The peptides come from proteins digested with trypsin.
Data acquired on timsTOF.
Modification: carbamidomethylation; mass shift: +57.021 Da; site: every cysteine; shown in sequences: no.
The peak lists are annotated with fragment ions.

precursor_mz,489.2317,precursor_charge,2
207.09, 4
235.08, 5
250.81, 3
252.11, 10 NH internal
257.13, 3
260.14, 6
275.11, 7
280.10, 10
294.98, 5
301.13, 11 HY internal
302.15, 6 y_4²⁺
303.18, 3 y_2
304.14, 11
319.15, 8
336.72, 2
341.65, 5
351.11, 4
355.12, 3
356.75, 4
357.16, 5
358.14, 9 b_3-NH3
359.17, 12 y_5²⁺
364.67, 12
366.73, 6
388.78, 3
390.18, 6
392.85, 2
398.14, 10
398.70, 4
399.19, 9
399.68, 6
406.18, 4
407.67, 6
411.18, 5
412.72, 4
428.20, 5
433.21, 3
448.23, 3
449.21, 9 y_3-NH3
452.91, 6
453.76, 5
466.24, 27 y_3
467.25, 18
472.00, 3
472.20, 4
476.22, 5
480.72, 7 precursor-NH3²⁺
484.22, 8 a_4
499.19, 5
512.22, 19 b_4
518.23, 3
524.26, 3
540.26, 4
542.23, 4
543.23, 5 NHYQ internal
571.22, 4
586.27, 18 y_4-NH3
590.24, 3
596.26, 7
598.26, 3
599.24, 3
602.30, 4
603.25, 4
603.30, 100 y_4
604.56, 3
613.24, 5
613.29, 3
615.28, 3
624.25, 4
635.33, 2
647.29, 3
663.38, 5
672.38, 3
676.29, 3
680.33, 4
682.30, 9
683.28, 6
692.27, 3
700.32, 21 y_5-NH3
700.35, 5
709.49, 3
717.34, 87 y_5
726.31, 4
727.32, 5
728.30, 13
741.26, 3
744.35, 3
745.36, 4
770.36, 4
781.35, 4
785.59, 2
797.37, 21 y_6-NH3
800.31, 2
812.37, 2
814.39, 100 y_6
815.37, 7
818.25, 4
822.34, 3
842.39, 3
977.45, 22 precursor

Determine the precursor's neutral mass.
From (m/z − 1.00728) × 2 we get 976.449 Da.

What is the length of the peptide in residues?
7 amino acid residues.

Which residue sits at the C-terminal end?
Arginine (R)

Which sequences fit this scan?
YPNHYQR (confidence 98%)

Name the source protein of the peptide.
Zona pellucida sperm-binding protein 2 (ZP2, Q9BH10), residues 581 to 587.

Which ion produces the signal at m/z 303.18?
For m/z 303.18, the assignment is y_2: the last 2 residues (QR), charge 1+.

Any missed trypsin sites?
Missed sites: 0.

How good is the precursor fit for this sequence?
The m/z calculates to 489.2330, so the error is -2.7 ppm.